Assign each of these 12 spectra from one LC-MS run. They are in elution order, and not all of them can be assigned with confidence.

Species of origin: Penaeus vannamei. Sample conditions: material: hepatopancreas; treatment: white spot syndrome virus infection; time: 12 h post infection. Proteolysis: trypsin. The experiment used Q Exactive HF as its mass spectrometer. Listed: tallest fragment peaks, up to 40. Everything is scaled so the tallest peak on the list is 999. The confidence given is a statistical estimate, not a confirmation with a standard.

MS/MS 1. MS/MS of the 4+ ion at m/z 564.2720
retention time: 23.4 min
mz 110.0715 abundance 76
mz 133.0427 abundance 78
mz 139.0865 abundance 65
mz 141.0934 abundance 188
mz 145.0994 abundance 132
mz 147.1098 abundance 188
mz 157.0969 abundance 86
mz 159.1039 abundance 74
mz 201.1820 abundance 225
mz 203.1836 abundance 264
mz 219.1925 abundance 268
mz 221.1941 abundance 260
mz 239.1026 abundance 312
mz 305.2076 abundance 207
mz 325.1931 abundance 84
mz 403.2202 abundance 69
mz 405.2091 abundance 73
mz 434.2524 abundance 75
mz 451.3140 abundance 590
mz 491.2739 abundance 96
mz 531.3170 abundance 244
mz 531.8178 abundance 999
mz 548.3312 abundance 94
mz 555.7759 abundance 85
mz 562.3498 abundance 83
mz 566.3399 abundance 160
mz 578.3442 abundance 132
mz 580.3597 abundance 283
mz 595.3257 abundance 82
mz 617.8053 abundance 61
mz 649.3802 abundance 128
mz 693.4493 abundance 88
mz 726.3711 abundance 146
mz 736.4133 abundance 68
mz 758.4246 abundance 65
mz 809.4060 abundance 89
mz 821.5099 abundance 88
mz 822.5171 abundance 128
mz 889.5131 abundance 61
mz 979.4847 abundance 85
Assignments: 451.31 -> y1, 566.34 -> y2, 726.37 -> y3, 809.41 -> b4, 405.21 -> b4 2+, 548.33 -> y2-H2O, 133.04 -> immonium C(cam), 305.21 -> whole tag
Top hit: TC(cam)K(itraq8)DPSSP(ox)GFMC(cam)DK(itraq8)
Match probability: 55%
Other possibilities: TC(cam)K(itraq8)DPSSPGFM(ox)C(cam)DK(itraq8), 25%
The doubt is over which residue is modified.

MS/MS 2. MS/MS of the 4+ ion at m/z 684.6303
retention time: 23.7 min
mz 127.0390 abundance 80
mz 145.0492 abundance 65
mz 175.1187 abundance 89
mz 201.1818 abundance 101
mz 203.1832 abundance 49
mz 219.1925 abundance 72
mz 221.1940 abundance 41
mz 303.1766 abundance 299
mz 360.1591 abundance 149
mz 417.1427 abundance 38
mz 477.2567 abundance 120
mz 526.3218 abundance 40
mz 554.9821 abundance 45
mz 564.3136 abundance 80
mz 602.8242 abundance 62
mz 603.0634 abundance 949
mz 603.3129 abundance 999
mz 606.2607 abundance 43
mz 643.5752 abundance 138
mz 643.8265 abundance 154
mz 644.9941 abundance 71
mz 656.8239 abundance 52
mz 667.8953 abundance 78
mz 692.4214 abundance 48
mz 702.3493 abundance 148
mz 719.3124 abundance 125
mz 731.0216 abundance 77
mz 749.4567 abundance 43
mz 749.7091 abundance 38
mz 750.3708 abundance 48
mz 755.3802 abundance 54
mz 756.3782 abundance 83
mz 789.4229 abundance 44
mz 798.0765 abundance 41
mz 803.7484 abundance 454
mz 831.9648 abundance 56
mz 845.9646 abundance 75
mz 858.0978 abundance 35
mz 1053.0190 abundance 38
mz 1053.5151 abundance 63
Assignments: 692.42 -> y4, 749.46 -> y5, 526.32 -> b5 2+, 667.90 -> b8 2+
Top hit: (itraq8)-GEAGK(itraq8)P(ox)GIP(ox)GEAGPQGPSGK(itraq8)
Match probability: 35%

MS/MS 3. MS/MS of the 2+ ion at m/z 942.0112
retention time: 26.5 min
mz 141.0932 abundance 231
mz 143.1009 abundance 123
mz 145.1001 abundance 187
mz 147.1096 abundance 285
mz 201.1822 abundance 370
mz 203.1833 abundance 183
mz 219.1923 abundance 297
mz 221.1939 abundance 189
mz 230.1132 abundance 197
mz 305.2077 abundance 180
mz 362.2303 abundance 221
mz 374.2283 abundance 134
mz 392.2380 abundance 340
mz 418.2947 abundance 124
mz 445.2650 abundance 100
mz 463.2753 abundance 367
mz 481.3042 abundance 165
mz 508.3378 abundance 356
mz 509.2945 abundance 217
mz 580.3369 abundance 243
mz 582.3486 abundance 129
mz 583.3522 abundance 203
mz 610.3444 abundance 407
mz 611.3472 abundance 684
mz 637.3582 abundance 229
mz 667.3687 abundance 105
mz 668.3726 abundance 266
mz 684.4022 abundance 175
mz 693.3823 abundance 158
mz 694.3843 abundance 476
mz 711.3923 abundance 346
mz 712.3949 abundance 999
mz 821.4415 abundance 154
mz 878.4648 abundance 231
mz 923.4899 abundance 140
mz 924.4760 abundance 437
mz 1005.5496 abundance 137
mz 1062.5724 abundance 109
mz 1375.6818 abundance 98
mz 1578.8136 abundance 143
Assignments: 508.34 -> y2, 1005.55 -> y7, 1062.57 -> y8, 362.23 -> b1, 509.29 -> b2, 580.34 -> b3, 637.36 -> b4, 821.44 -> b6, 878.46 -> b7, 1375.68 -> b12, 481.30 -> a2
Top hit: (itraq8)-GFAGP(ox)AGP(ox)P(ox)GVDGK(itraq8)
Match probability: 75%

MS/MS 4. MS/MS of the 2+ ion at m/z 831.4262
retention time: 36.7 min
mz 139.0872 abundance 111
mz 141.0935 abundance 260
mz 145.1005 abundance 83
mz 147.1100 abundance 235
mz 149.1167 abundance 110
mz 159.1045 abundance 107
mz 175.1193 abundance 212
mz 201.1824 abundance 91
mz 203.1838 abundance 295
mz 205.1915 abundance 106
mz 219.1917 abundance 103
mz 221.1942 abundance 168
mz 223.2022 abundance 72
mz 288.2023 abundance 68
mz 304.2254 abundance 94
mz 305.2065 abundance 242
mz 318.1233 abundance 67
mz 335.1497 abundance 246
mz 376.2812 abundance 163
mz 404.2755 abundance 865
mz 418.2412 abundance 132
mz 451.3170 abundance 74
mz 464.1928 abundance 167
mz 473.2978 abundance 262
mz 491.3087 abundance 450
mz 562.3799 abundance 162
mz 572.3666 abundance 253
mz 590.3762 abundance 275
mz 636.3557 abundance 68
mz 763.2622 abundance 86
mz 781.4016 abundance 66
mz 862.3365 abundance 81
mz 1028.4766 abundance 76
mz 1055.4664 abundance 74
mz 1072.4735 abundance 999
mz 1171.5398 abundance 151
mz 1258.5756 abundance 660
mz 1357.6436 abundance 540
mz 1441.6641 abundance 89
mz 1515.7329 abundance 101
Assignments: 175.12 -> y1, 335.15 -> y2, 464.19 -> y3, 763.26 -> y6, 862.34 -> y7, 1072.47 -> y9, 1171.54 -> y10, 1258.58 -> y11, 491.31 -> b2, 590.38 -> b3, 318.12 -> y2-NH3, 473.30 -> b2-H2O, 572.37 -> b3-H2O
Top hit: (itraq8)-VSVPIVS(-h2o)DDEC(cam)R
Match probability: 45%
Other possibilities: (itraq8)-VSVPIVSD(-h2o)DEC(cam)R, 20%; (itraq8)-VSVPIVSDD(-h2o)EC(cam)R, 20%
The doubt is over which residue is modified.

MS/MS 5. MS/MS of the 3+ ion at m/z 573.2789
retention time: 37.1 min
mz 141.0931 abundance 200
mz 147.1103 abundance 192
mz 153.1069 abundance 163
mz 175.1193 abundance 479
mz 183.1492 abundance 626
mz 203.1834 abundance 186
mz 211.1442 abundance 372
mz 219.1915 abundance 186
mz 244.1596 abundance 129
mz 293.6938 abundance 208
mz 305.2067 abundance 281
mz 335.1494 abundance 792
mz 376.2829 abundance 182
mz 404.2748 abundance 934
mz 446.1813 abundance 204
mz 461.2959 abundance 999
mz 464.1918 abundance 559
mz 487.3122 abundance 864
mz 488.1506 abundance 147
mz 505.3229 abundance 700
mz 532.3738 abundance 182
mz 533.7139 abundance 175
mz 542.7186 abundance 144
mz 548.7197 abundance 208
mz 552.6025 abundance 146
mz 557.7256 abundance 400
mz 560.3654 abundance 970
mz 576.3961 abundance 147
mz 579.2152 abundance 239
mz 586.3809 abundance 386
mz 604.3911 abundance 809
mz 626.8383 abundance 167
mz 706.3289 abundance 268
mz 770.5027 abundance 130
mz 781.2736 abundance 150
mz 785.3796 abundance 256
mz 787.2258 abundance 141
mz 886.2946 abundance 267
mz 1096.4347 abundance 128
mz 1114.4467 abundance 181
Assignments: 175.12 -> y1, 335.15 -> y2, 464.19 -> y3, 579.22 -> y4, 1114.45 -> y9, 557.73 -> y9 2+, 404.27 -> b1, 505.32 -> b2, 604.39 -> b3, 446.18 -> y3-H2O, 787.23 -> y6-H2O, 886.29 -> y7-H2O, 1096.43 -> y9-H2O, 548.72 -> y9-H2O 2+, 487.31 -> b2-H2O, 586.38 -> b3-H2O, 376.28 -> a1, 576.40 -> a3, 183.15 -> PI-CO internal, 211.14 -> PI internal
Top hit: (itraq8)-VTVPIVSDDEC(cam)R and an aluminium ion in place of three protons (+23.958 Da), position not fixed by the fragments
Match probability: 90%

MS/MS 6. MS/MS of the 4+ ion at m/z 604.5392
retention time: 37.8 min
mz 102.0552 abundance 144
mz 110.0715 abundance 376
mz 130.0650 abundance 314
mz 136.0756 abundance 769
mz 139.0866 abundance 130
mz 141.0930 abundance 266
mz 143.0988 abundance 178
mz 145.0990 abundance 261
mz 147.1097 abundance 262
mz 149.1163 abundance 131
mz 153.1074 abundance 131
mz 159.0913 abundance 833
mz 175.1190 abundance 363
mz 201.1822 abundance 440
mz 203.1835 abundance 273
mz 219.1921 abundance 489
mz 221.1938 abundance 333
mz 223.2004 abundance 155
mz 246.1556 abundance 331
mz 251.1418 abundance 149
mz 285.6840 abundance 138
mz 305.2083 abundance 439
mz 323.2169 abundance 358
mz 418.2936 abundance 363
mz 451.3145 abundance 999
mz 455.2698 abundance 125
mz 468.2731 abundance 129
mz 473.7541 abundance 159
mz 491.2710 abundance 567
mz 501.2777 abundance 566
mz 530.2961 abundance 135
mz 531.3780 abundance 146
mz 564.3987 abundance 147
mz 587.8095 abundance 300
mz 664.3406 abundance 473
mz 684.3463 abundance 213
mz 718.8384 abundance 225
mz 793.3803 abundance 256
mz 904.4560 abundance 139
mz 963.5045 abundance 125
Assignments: 175.12 -> y1, 501.28 -> y4, 251.14 -> y4 2+, 664.34 -> y5, 793.38 -> y6, 285.68 -> b2 2+, 473.75 -> b6 2+, 530.30 -> b7 2+, 587.81 -> b8 2+, 718.84 -> b10 2+, 102.06 -> immonium E, 110.07 -> immonium H, 136.08 -> immonium Y, 159.09 -> immonium W
Top hit: K(itraq8)HGFDGLDM(ox)DWEYPTQR
Match probability: 80%
Other possibilities: (itraq8)-KHGFDGLDM(ox)DWEYPTQR, 20%
The doubt is over which residue is modified.

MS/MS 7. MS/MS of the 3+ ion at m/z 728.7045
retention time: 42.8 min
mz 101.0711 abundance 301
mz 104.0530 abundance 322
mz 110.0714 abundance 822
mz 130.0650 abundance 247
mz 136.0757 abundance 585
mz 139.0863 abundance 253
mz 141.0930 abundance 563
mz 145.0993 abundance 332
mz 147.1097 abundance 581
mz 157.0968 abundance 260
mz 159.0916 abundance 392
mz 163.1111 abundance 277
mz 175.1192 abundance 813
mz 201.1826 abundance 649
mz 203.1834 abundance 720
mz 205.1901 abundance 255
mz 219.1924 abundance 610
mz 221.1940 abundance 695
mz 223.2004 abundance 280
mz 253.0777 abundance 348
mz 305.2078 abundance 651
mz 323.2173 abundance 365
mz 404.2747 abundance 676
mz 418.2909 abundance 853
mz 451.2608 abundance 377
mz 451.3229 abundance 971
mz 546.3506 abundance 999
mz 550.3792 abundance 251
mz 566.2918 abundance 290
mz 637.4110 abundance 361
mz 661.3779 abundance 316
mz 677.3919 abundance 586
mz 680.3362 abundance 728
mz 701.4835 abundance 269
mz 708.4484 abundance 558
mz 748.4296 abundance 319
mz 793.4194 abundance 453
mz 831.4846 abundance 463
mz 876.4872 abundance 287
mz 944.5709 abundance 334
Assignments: 175.12 -> y1, 451.26 -> y3, 566.29 -> y4, 680.34 -> y5, 793.42 -> y6, 418.29 -> b1, 546.35 -> b2, 677.39 -> b3, 748.43 -> b4, 876.49 -> b5, 101.07 -> immonium Q, 104.05 -> immonium M, 136.08 -> immonium Y
Top hit: (itraq8)-LQMAQSDANQINN(deam)LYR
Match probability: 98%

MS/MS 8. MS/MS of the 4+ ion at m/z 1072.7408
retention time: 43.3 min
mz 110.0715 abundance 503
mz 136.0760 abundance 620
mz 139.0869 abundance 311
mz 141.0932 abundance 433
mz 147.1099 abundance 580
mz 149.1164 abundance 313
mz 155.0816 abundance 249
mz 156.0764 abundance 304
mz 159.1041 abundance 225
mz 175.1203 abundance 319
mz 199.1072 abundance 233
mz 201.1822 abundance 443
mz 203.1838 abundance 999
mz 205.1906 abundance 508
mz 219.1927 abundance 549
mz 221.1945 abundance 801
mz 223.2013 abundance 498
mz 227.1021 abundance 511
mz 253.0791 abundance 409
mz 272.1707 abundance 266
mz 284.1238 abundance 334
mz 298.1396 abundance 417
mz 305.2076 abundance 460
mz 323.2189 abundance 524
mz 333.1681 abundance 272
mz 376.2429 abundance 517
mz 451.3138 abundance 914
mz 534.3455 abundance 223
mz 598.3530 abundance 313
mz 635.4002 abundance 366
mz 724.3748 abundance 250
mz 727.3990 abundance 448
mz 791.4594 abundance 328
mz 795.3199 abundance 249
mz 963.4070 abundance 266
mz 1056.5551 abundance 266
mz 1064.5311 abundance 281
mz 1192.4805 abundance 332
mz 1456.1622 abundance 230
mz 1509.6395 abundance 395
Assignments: 451.31 -> y1, 598.35 -> y2, 727.40 -> y3, 1056.56 -> y6, 1192.48 -> b18 2+, 795.32 -> b18 3+, 284.12 -> GPE internal, 298.14 -> PEA internal, 110.07 -> immonium H, 136.08 -> immonium Y
Top hit: (itraq8)-NWGHHWNEN(deam)GASDNPC(cam)SDIYAGPEAFSEIEM(ox)K(itraq8)
Match probability: 30%
Other possibilities: (itraq8)-N(deam)WGHHWNENGASDNPC(cam)SDIYAGPEAFSEIEM(ox)K(itraq8), 10%; (itraq8)-NWGHHWN(deam)ENGASDNPC(cam)SDIYAGPEAFSEIEM(ox)K(itraq8), 5%
The doubt is over which residue is modified.

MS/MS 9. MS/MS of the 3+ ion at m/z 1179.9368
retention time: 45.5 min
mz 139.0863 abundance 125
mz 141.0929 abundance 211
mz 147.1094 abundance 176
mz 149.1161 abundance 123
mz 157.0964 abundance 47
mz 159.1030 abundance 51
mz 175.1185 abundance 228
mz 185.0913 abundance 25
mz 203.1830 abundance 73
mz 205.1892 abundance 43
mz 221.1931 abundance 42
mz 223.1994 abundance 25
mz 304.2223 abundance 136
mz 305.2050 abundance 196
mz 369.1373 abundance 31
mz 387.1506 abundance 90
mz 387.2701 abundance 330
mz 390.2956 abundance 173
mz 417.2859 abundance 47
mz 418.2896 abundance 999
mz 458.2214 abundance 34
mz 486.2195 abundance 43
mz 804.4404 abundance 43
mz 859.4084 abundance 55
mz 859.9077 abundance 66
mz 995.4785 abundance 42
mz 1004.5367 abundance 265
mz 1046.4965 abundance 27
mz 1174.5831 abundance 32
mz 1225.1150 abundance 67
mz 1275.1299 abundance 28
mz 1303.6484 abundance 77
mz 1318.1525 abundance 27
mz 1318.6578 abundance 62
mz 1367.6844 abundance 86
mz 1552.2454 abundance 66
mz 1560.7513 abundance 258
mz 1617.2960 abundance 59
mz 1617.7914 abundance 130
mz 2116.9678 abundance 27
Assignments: 175.12 -> y1, 387.27 -> y3, 1004.54 -> y10, 1303.65 -> y13, 995.48 -> y19 2+, 1318.15 -> y26 2+, 1367.68 -> y27 2+, 1560.75 -> y31 2+, 804.44 -> b5, 859.41 -> y16-NH3 2+, 1552.25 -> y31-NH3 2+, 1617.30 -> b30-NH3 2+, 157.10 -> VG internal, 185.09 -> PS internal, 387.15 -> PSSD internal, 486.22 -> PSSDV internal, 859.91 -> y16-NH3 2+ M+1, 1318.66 -> y26 2+ M+1, 1617.79 -> b30-NH3 2+ M+1
Top hit: (itraq8)-LPSSDVSVGTTVTPTGW(diox)GRPSDSASGISDVLR
Match probability: 35%

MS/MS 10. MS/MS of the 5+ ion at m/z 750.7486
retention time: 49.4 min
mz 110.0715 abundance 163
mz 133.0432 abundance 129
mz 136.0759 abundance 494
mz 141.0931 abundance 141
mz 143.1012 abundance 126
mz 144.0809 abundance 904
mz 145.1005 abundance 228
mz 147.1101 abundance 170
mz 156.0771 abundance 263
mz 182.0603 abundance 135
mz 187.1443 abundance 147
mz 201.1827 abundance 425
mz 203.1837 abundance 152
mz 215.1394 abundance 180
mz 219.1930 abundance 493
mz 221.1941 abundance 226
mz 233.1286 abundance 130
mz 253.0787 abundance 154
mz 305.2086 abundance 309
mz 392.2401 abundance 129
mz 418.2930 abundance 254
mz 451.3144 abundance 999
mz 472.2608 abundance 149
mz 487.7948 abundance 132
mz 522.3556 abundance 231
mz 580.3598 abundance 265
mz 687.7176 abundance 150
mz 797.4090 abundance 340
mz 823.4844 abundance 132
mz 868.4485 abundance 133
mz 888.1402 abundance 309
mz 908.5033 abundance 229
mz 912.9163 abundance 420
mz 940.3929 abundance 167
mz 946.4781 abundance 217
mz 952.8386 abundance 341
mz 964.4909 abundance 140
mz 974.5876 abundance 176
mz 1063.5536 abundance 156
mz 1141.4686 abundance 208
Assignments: 451.31 -> y1, 580.36 -> y2, 797.41 -> y4, 868.45 -> y5, 392.24 -> b1, 940.39 -> b6, 1141.47 -> b9, 133.04 -> immonium C(cam), 136.08 -> immonium Y, 305.21 -> whole tag
Top hit: (itraq8)-STC(cam)N(deam)GDSGGPLNLN(deam)GMTYGITSFGSSAGC(cam)EK(itraq8)
Match probability: 45%
Other possibilities: (itraq8)-STC(cam)N(deam)GDSGGPLN(deam)LNGMTYGITSFGSSAGC(cam)EK(itraq8), 10%
The doubt is over which residue is modified.

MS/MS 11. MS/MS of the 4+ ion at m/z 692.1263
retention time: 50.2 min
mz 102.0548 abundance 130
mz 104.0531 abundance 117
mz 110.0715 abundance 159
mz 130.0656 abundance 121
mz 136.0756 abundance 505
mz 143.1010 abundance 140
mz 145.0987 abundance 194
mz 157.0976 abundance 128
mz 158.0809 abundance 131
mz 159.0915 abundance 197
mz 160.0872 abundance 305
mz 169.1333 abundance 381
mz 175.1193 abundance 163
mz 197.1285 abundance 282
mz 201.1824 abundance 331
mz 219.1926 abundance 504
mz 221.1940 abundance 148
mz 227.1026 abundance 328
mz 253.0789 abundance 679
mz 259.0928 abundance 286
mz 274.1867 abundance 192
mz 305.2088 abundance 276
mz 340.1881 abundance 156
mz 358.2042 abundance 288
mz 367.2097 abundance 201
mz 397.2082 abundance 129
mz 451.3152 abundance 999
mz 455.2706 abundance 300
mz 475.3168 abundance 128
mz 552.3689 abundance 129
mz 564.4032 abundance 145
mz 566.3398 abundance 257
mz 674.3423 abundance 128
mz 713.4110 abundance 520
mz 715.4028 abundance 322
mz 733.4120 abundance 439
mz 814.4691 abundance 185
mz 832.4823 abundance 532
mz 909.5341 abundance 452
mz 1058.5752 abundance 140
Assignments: 451.32 -> y1, 566.34 -> y2, 713.41 -> y3, 909.53 -> y5, 455.27 -> y5 2+, 475.32 -> b2, 733.41 -> b5, 832.48 -> b6, 1058.58 -> b8, 715.40 -> b5-H2O, 814.47 -> b6-H2O, 340.19 -> PEL internal, 397.21 -> PELG internal, 102.05 -> immonium E
Top hit: (itraq8)-GLGNSVPELGVAEN(deam)DVPVFDK(itraq8)
Match probability: 50%
Other possibilities: (itraq8)-GLGNSVPELGVAENDVPVFDK(itraq8) as its M+1 isotope, 40%
The extra dalton could be deamidation or an isotope peak.

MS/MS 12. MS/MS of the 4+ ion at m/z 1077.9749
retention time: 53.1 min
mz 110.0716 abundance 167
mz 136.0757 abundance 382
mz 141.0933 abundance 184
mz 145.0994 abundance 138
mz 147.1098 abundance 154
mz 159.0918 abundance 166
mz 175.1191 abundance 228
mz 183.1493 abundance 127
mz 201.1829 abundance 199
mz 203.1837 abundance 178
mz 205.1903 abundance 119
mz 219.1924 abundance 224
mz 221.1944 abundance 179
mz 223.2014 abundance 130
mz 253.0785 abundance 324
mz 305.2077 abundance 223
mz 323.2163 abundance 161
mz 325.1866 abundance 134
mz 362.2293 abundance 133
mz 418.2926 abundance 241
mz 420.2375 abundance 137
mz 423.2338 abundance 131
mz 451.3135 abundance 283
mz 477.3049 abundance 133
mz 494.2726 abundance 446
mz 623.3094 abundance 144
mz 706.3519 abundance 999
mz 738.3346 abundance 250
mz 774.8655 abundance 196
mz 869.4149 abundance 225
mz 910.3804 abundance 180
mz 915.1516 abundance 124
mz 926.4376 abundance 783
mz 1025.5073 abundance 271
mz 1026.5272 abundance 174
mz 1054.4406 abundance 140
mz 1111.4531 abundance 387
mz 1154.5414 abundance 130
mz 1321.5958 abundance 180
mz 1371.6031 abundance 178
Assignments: 175.12 -> y1, 423.23 -> y3, 494.27 -> y4, 706.35 -> y6, 869.41 -> y7, 926.44 -> y8, 1025.51 -> y9, 1154.54 -> y10, 1371.60 -> y12, 362.23 -> b1, 623.31 -> b3, 738.33 -> b4, 910.38 -> b6, 1054.44 -> b8, 1111.45 -> b9, 1321.60 -> b11, 325.19 -> PLN internal, 136.08 -> immonium Y
Top hit: (itraq8)-GTC(cam)N(deam)GDSGGPLNLNGM(ox)TYGITSFGSSAGC(cam)EVGYPDAFTR
Match probability: 90%